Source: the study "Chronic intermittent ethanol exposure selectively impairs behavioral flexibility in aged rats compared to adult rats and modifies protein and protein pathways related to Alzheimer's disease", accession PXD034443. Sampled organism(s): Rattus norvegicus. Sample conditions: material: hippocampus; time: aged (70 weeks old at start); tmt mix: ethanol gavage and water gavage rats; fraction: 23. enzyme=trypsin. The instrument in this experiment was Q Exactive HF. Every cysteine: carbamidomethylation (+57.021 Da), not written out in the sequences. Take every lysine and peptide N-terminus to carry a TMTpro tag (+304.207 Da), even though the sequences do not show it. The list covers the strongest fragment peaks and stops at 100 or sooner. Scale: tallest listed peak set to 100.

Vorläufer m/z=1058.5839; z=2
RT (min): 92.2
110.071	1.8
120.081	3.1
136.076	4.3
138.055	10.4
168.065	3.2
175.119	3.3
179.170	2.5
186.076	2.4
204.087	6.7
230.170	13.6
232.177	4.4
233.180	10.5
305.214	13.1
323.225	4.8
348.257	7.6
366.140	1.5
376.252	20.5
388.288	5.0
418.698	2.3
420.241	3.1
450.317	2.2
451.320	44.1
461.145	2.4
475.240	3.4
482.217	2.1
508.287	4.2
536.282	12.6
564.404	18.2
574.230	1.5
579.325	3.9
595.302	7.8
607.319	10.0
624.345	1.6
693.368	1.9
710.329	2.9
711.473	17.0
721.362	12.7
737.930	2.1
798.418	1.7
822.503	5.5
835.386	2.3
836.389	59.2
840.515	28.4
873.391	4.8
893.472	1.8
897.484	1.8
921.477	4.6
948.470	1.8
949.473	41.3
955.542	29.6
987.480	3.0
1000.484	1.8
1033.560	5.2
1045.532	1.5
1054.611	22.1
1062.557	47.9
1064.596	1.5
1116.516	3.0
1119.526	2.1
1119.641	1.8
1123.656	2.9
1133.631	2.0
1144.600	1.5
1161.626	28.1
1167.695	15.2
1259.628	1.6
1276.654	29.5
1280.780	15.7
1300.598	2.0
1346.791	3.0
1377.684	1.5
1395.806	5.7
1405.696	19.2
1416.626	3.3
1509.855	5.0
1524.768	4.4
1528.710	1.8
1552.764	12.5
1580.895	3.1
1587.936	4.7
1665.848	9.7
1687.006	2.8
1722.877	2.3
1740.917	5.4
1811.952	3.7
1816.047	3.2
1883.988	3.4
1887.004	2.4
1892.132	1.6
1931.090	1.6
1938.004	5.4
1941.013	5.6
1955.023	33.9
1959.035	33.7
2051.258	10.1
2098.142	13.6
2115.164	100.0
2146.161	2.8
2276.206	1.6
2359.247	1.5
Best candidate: ACANDLLVDEFLK
Match probability: 99%
Chemical formula: C82[13C]14H156N18[15N]4O28S
Calculated mass: 2115.1531 Da
Precursor mass error: +0.1 ppm
Intensity explained: 60%
Cleavages seen: 12 of 12
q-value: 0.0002
Stretches of unproven order: none
Fragment matches: imm(F) 120.081, cleaved tag 305.214, a(1) 348.257, b(1) 376.252, y(1) 451.320, internal-CAND 461.145, a(2) 508.287, b(2) 536.282, y(2) 564.404, a(3) 579.325, b(3) 607.319, a(4) 693.368, y(3) 711.473, b(4) 721.362, y(4)-H2O 822.503, b(5) 836.389, y(4) 840.515, a(6) 921.477, b(6) 949.473, y(5) 955.542, b(7)-NH3 1045.532, y(6) 1054.611, b(7) 1062.557, a(8) 1133.631, b(8)-NH3 1144.600, b(8) 1161.626, y(7) 1167.695, b(9)-NH3 1259.628, b(9) 1276.654, y(8) 1280.780, y(9) 1395.806, b(10) 1405.696, y(10) 1509.855, a(11) 1524.768, b(11) 1552.764, y(11) 1580.895, b(12) 1665.848, y(12) 1740.917